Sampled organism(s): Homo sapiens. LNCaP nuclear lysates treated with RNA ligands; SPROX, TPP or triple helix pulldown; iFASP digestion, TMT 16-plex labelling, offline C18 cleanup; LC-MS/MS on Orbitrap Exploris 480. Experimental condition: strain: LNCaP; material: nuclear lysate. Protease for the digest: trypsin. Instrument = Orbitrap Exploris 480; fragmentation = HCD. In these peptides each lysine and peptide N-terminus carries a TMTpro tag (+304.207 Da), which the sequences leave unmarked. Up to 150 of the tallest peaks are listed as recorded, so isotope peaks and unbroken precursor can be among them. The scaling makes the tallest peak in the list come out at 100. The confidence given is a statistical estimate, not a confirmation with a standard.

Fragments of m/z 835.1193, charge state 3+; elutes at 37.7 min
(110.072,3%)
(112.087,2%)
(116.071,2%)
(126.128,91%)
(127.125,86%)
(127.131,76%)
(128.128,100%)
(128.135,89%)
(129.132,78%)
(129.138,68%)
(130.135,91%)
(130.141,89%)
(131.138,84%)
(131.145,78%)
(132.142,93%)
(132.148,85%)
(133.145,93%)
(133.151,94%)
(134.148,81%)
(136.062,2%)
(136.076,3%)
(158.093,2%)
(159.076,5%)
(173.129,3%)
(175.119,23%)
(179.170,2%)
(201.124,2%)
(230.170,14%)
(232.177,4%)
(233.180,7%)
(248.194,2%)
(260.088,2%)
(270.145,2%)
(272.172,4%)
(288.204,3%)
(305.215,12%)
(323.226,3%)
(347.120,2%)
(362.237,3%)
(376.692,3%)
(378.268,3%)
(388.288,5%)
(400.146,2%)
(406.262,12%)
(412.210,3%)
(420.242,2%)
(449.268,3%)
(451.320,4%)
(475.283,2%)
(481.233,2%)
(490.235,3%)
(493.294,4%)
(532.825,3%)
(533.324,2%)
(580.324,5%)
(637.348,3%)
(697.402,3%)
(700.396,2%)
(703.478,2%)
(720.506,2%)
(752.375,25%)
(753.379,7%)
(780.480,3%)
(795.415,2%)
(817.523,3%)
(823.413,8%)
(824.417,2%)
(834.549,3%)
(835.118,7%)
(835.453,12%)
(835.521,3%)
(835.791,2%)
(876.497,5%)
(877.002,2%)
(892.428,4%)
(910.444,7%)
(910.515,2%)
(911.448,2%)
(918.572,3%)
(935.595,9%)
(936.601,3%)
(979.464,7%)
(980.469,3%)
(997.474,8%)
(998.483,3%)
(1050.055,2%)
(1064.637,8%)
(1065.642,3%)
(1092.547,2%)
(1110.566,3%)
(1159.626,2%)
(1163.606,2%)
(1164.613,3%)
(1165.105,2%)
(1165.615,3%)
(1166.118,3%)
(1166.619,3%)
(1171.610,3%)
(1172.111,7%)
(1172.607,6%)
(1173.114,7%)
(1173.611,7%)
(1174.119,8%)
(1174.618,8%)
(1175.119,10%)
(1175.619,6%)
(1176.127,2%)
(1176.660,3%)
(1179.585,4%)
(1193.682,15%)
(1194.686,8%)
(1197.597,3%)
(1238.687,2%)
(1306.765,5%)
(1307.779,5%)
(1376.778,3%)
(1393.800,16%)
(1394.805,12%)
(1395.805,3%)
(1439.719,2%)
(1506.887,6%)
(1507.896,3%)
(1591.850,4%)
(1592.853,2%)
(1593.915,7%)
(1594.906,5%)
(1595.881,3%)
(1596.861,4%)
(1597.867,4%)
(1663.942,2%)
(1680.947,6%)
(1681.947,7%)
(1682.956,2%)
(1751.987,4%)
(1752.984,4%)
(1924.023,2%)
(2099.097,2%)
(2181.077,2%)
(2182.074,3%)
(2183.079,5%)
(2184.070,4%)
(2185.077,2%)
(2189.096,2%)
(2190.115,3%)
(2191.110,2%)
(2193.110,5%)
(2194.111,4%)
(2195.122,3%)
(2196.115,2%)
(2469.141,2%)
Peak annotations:
y1	175.119
y2	288.204
y3	720.506
y5	935.595
y6	1064.637
y6 2+	532.825
y7	1193.682
y8	1306.765
y9	1393.800
y9 2+	697.402
y10	1506.887
y11	1593.915
y12	1680.947
y13	1751.987
y13 2+	876.497
y15	1924.023
b1	406.262
b2	493.294
b3	580.324
b4	637.348
b5	752.375
b6	823.413
b7	910.444
b8	997.474
b9	1110.566
b10	1197.597
b12	1439.719
y1-NH3	158.093
y3-NH3	703.478
y4-NH3	817.523
y5-NH3	918.572
y7-NH3	1176.660
y9-NH3	1376.778
b2-H2O	475.283
b7-H2O	892.428
b8-H2O	979.464
b9-H2O	1092.547
b10-H2O	1179.585
a1	378.268
a6	795.415
p 3+	835.118
internal-AS	159.076
internal-SL-CO	173.129
internal-SL	201.124
internal-SGD	260.088
internal-SSGD	347.120
imm. R-NH3	112.087
whole tag	305.215
reporter	126.128
reporter	127.125
reporter	127.131
reporter	128.128
reporter	128.135
reporter	129.132
reporter	129.138
reporter	130.135
reporter	130.141
reporter	131.138
reporter	131.145
reporter	132.142
reporter	132.148
reporter	133.145
reporter	133.151
reporter	134.148
y6 2+ iso1	533.324
b5 iso1	753.379
b6 iso1	824.417
p 3+ iso1	835.453
p 3+ iso2	835.791
y13 2+ iso1	877.002
b7 iso1	911.448
y5 iso1	936.601
b8-H2O iso1	980.469
b8 iso1	998.483
y6 iso1	1065.642
y7 iso1	1194.686
y8 iso1	1307.779
y9 iso1	1394.805
y9 iso2	1395.805
y10 iso1	1507.896
y11 iso1	1594.906
y12 iso1	1681.947
y12 iso2	1682.956
y13 iso1	1752.984
Top candidate: TSSGDASSLSIEETNKLR
Confidence: high
Calculated monoisotopic mass: 2502.3423 Da; Mass error: -2.5 ppm; Explained intensity: 88%; Backbone bonds with an ion: 16 of 17; Protein match: U4/U6.U5 tri-snRNP-associated protein 1 (SART1, O43290); Order not shown by the fragments: T14-N15